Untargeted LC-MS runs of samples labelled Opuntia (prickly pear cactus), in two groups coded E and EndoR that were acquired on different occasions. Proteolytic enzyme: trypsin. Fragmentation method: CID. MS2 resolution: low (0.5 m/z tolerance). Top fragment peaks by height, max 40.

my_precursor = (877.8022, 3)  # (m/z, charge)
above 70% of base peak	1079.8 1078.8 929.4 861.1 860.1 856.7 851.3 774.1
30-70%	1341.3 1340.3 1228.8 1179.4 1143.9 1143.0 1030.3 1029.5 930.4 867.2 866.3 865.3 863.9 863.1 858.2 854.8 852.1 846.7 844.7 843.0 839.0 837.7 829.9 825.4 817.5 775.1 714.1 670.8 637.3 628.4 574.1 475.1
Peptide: RYNSPVWISTSPIQDISLVQATR
Match confidence: 0.90
Alternatives: none close
Modifications: none
Elemental formula: C117H187N33O36
Monoisotopic mass: 2630.3816 Da
Bond coverage: 8 of 22
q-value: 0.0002
Neutral mass: 2630.385 Da
Order taken from the database: R1-W7, I8-T10, P12-I16, S17-L18, A21-T22
Fragment ions: y4 (475.1) | y5 (574.1) | y12 2+ (670.8) | y13 2+ (714.1) | y7 (774.1) | y7 M+1 (775.1) | y16 2+ (865.3) | b16 2+ (929.4) | b18 2+ (1029.5) | b19 2+ (1078.8) | b20 2+ (1143.0) | b22 2+ (1228.8) | y12 (1340.3) | y12 M+1 (1341.3)